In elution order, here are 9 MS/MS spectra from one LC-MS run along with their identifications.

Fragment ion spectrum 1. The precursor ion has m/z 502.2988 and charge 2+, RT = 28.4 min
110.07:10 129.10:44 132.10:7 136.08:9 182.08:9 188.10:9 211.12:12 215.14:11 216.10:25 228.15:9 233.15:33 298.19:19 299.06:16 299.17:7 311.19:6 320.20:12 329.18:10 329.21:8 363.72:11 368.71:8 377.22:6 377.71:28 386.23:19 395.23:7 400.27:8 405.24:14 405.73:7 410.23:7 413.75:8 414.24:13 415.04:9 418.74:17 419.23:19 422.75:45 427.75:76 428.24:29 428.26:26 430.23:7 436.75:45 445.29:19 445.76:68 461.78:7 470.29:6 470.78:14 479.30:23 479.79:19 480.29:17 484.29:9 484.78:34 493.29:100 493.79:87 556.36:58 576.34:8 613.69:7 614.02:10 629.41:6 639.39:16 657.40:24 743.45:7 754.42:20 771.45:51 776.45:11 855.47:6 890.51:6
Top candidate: ARSLKTNTL (confident)
Bonds covered: 6 of 8; Species: Homo sapiens; Precursor neutral mass: 1002.583 Da
Assigned peaks: y1 (132.10) | y2 (233.15) | y5 (576.34) | y7 (776.45) | b2 (228.15) | b4 (428.26) | b5 (556.36) | b6 (657.40) | b6²⁺ (329.21) | b7 (771.45) | b7²⁺ (386.23) | b8²⁺ (436.75) | y2-H2O (215.14) | y3-H2O (329.18) | y4-H2O (430.23) | b2-NH3 (211.12) | b6-H2O (639.39) | b6-H2O²⁺ (320.20) | b7-NH3 (754.42) | b7-H2O²⁺ (377.22) | b7-NH3²⁺ (377.71) | b8-NH3 (855.47) | b8-H2O²⁺ (427.75) | b8-NH3²⁺ (428.24) | a4 (400.27) | a6 (629.41) | a7 (743.45) | precursor-H2O²⁺ (493.29) | precursor-NH3²⁺ (493.79) | internal TN-CO (188.10) | internal TN (216.10)

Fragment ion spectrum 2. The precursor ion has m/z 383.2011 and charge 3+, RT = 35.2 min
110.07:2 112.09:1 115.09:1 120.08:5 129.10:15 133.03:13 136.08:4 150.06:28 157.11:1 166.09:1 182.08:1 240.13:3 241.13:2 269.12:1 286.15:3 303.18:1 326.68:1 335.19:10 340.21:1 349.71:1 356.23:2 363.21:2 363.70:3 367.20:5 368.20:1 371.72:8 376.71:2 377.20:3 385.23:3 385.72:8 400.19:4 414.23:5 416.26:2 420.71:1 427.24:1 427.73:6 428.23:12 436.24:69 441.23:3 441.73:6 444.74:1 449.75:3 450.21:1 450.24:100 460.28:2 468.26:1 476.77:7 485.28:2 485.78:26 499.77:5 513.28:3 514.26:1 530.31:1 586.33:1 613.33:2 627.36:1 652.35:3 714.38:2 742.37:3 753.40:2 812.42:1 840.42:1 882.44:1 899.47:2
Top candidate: RENIRTEVM (confident)
Bonds covered: 7 of 8; Species: Homo sapiens; Precursor neutral mass: 1146.581 Da
Assigned peaks: y1 (150.06) | b2 (286.15) | b3 (400.19) | b4 (513.28) | b5²⁺ (335.19) | b6²⁺ (385.72) | b7 (899.47) | b7²⁺ (450.24) | b8²⁺ (499.77) | b2-NH3 (269.12) | b5-NH3 (652.35) | b5-NH3²⁺ (326.68) | b6-NH3 (753.40) | b6-H2O²⁺ (376.71) | b7-NH3 (882.44) | b7-H2O²⁺ (441.23) | b7-NH3²⁺ (441.73) | a4 (485.28) | immonium R-NH3 (112.09)

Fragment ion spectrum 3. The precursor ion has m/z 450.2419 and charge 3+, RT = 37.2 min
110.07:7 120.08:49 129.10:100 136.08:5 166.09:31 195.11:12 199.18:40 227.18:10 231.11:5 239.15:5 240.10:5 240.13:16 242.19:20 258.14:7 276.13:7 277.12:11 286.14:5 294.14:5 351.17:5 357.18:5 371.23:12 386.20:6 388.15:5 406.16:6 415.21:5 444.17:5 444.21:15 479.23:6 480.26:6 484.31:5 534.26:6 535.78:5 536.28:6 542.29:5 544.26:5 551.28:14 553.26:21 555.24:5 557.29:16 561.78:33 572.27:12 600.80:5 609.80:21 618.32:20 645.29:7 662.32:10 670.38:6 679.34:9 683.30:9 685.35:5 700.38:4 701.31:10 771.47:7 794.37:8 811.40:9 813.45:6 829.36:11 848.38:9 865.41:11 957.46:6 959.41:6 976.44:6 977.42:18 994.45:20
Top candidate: ILKEADQKEQF (confident)
Bonds covered: 9 of 10; Species: Homo sapiens; Precursor neutral mass: 1347.704 Da
Assigned peaks: y1 (166.09) | y2 (294.14) | y4 (551.28) | y5 (679.34) | y6 (794.37) | y7 (865.41) | y8 (994.45) | y9²⁺ (561.78) | y10²⁺ (618.32) | b2 (227.18) | b4 (484.31) | b6 (670.38) | y2-H2O (276.13) | y2-NH3 (277.12) | y3-NH3 (406.16) | y4-NH3 (534.26) | y5-NH3 (662.32) | y7-NH3 (848.38) | y8-H2O (976.44) | y8-NH3 (977.42) | y9-NH3²⁺ (553.26) | y10-NH3²⁺ (609.80) | a2 (199.18) | internal KE-H2O (240.13) | internal LK (242.19) | internal KE (258.14) | internal LKE (371.23) | internal QKE (386.20) | internal EADQ (444.17) | internal KEAD (444.21) | immonium F (120.08)

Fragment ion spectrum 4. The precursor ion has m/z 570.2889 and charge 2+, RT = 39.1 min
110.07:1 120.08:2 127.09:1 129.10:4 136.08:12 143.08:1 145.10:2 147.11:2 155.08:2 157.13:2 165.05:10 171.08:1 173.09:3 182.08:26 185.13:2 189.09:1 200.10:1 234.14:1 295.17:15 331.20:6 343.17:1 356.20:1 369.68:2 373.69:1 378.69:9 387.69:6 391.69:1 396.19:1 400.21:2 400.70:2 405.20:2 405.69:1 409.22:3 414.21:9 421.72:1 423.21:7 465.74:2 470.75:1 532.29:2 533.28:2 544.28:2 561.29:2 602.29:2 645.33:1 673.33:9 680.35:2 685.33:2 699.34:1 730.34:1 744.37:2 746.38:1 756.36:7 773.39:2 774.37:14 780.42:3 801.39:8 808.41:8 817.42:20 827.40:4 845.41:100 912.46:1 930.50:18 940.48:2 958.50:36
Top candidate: AQRSTETALY (confident)
Bonds covered: 7 of 9; Species: Homo sapiens; Precursor neutral mass: 1138.563 Da
Assigned peaks: y1 (182.08) | y2 (295.17) | y8 (940.48) | b2 (200.10) | b3 (356.20) | b5 (544.28) | b6 (673.33) | b7 (774.37) | b7²⁺ (387.69) | b8 (845.41) | b8²⁺ (423.21) | b9 (958.50) | b7-H2O (756.36) | b7-H2O²⁺ (378.69) | b8-H2O (827.40) | b8-H2O²⁺ (414.21) | a6 (645.33) | a7 (746.38) | a8 (817.42) | a9 (930.50) | internal TA-CO (145.10) | internal TA-H2O (155.08) | internal AL-CO (157.13) | internal ST-H2O (171.08) | internal TA (173.09) | internal AL (185.13) | internal ST (189.09) | immonium Y (136.08)

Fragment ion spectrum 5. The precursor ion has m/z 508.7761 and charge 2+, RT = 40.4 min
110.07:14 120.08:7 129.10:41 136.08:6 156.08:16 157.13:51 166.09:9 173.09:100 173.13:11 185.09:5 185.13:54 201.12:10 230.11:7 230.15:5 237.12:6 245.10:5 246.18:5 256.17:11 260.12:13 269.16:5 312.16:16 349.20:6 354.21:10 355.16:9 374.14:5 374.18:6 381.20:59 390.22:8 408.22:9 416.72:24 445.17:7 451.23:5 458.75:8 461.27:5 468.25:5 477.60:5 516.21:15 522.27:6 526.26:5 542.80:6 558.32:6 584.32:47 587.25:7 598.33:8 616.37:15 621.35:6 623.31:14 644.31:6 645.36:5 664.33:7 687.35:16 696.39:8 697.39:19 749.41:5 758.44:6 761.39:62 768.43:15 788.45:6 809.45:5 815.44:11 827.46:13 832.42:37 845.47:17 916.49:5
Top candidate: ALAPM[+15.9949]EAAKV (probable)
Bonds covered: 4 of 9; Species: Homo sapiens; Precursor neutral mass: 1015.538 Da
Assigned peaks: y2 (246.18) | y6 (664.33) | y7 (761.39) | y7²⁺ (381.20) | y8 (832.42) | y8²⁺ (416.72) | b2 (185.13) | b3 (256.17) | y7-CH4SO (697.39) | y7-CH4SO²⁺ (349.20) | y8-CH4SO (768.43) | a2 (157.13) | internal PM[+15.9949]E (374.14) | internal APM[+15.9949]E (445.17) | internal PM[+15.9949]EAA (516.21) | internal PM[+15.9949]EAAK (644.31)

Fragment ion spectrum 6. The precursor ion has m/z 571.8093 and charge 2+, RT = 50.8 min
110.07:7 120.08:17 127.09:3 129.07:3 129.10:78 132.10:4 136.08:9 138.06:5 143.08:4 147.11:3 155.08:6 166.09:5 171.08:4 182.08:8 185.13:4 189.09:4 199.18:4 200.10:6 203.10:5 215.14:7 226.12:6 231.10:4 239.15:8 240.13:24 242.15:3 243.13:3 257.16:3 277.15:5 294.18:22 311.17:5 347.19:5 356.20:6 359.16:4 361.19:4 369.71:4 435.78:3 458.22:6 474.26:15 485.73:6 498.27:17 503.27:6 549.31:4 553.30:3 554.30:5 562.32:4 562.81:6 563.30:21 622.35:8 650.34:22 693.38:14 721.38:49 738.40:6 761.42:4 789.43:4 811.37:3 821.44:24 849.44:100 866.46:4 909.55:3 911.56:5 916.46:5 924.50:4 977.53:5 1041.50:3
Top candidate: AQRFFAQKF (confident)
Bonds covered: 7 of 8; Species: Homo sapiens; Precursor neutral mass: 1141.604 Da
Assigned peaks: y1 (166.09) | y2 (294.18) | b2 (200.10) | b3 (356.20) | b4 (503.27) | b5 (650.34) | b6 (721.38) | b6²⁺ (361.19) | b7 (849.44) | b8 (977.53) | y2-NH3 (277.15) | b4-H2O²⁺ (243.13) | a5 (622.35) | a6 (693.38) | a7 (821.44) | precursor-H2O²⁺ (562.81) | precursor-NH3²⁺ (563.30) | internal QK (257.16) | immonium F (120.08)

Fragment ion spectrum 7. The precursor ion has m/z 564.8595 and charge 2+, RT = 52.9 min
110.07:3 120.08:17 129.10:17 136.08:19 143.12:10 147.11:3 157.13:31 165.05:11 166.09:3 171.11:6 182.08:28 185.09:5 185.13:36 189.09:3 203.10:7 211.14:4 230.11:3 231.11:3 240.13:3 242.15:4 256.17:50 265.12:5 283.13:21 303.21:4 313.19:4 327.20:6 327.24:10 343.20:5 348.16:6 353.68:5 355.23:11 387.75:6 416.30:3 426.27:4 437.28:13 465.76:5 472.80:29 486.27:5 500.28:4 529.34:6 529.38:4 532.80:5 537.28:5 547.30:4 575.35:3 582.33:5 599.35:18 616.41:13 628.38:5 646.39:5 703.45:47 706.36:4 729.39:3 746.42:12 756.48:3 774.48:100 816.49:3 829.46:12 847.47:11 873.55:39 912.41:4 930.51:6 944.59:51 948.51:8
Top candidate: ALAVASSLLRK (confident)
Bonds covered: 10 of 10; Species: Homo sapiens; Precursor neutral mass: 1127.704 Da
Assigned peaks: y1 (147.11) | y2 (303.21) | y3 (416.30) | y4 (529.38) | y5 (616.41) | y6 (703.45) | y7 (774.48) | y7²⁺ (387.75) | y8 (873.55) | y8²⁺ (437.28) | y9 (944.59) | y9²⁺ (472.80) | y10²⁺ (529.34) | b2 (185.13) | b3 (256.17) | b4 (355.23) | b5 (426.27) | y1-H2O (129.10) | y7-H2O (756.48) | b7-H2O (582.33) | a2 (157.13) | a4 (327.24) | internal AV-CO (143.12) | internal AV (171.11) | internal AVA (242.15)
Another precursor seems to contribute: KQTQIFTTY (2+, m/z 565.30): y1 (182.08) | y2 (283.13) | b4 (486.27) | b5 (599.35) | b6 (746.42) | b7 (847.47) | b8 (948.51)

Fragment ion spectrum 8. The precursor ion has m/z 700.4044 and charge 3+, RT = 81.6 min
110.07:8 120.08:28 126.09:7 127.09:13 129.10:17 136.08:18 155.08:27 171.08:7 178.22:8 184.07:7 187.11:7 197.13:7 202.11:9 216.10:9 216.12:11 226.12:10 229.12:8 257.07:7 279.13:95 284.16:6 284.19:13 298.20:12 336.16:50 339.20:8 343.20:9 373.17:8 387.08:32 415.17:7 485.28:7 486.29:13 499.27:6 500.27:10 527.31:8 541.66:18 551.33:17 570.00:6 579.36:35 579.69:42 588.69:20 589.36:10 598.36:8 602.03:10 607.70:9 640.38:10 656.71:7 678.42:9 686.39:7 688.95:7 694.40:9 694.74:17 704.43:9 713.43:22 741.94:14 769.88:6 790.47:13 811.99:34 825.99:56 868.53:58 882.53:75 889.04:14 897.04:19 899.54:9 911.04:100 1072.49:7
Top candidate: [+42.0106]-SSLIRRVISTAKAPGAIGPY (probable)
Bonds covered: 5 of 19; Species: Homo sapiens; Precursor neutral mass: 2098.191 Da
Assigned peaks: y2 (279.13) | y3 (336.16) | b13²⁺ (713.43) | b15²⁺ (790.47) | b16²⁺ (825.99) | b17²⁺ (882.53) | b18²⁺ (911.04) | b13-H2O²⁺ (704.43) | precursor-H2O³⁺ (694.40) | precursor-NH3³⁺ (694.74) | internal APG (226.12) | internal PGAI (339.20) | immonium Y (136.08)

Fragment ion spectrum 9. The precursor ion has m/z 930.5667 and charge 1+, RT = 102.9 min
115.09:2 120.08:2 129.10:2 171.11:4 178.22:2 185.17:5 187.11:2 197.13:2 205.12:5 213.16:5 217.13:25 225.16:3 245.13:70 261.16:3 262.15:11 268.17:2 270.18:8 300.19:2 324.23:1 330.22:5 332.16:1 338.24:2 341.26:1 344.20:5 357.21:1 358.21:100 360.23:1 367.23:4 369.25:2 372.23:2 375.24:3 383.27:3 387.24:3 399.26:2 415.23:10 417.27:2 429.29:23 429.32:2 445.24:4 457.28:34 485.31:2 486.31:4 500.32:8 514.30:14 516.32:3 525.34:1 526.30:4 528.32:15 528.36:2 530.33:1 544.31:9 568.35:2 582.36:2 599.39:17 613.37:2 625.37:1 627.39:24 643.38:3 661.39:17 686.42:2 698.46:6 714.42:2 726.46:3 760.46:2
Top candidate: GLVPFLVSV (confident)
Bonds covered: 6 of 8; Species: Homo sapiens; Precursor neutral mass: 929.559 Da
Assigned peaks: y2 (205.12) | y4 (417.27) | y6 (661.39) | y7 (760.46) | b2 (171.11) | b3 (270.18) | b4 (367.23) | b5 (514.30) | b6 (627.39) | b7 (726.46) | y2-H2O (187.11) | y4-H2O (399.26) | y6-H2O (643.38) | a5 (486.31) | a6 (599.39) | a7 (698.46) | immonium F (120.08)

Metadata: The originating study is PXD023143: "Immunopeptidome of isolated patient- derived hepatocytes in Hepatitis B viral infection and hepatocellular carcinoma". This sample is of Homo sapiens origin. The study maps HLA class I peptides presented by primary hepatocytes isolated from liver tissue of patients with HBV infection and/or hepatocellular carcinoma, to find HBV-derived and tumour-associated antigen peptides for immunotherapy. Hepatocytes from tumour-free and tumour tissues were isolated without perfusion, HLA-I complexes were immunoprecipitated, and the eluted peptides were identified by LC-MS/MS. No digest: the peptides were measured without adding a protease. The peptide ions were fragmented by HCD; the mass spectrometer was Orbitrap Fusion Lumos.